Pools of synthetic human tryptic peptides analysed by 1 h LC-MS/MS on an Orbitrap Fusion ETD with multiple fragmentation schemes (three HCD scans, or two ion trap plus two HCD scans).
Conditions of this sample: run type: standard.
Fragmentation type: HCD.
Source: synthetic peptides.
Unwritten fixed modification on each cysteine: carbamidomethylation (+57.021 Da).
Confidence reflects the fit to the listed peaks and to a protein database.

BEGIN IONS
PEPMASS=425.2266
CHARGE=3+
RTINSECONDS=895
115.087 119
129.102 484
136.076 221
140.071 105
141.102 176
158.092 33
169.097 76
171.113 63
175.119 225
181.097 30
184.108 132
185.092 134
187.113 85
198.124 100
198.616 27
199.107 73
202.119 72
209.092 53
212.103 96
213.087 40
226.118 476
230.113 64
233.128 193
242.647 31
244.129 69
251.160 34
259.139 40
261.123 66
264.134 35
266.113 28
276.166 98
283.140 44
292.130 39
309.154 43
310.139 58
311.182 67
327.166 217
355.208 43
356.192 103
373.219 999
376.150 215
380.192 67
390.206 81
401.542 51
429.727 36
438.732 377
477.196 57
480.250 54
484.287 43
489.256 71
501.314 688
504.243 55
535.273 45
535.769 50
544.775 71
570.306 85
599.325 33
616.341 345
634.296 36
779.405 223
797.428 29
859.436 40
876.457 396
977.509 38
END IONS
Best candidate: APQTPYDKPTR - 0.90
Elemental formula: C56H88N16O18
Monoisotopic mass: 1272.6463 Da
Backbone bonds with an ion: 10 of 10
Order taken from the database: none
Peaks accounted for: 175.119 is y1; 276.166 is y2; 373.219 is y3; 187.113 is y3^2; 501.314 is y4; 251.160 is y4^2; 616.341 is y5; 779.405 is y6; 390.206 is y6^2; 876.457 is y7; 438.732 is y7^2; 977.509 is y8; 489.256 is y8^2; 401.542 is y10^3; 169.097 is b2; 158.092 is y1-NH3; 259.139 is y2-NH3; 355.208 is y3-H2O; 356.192 is y3-NH3; 484.287 is y4-NH3; 242.647 is y4-NH3^2; 859.436 is y7-NH3; 429.727 is y7-H2O^2; 480.250 is y8-H2O^2; 544.775 is y9-NH3^2; 380.192 is b4-H2O; 141.102 is a2; 171.113 is internal TP-CO; 181.097 is internal TP-H2O; 198.124 is internal PQ-CO; 199.107 is internal TP; 202.119 is internal QT-CO; 212.103 is internal QT-H2O; 226.118 is internal PQ; 230.113 is internal QT; 233.128 is internal PY-CO; 244.129 is internal DK; 261.123 is internal PY; 309.154 is internal PQT-H2O; 327.166 is internal PQT; 376.150 is internal PYD; 477.196 is internal TPYD; 504.243 is internal PYDK; 136.076 is imm(Y)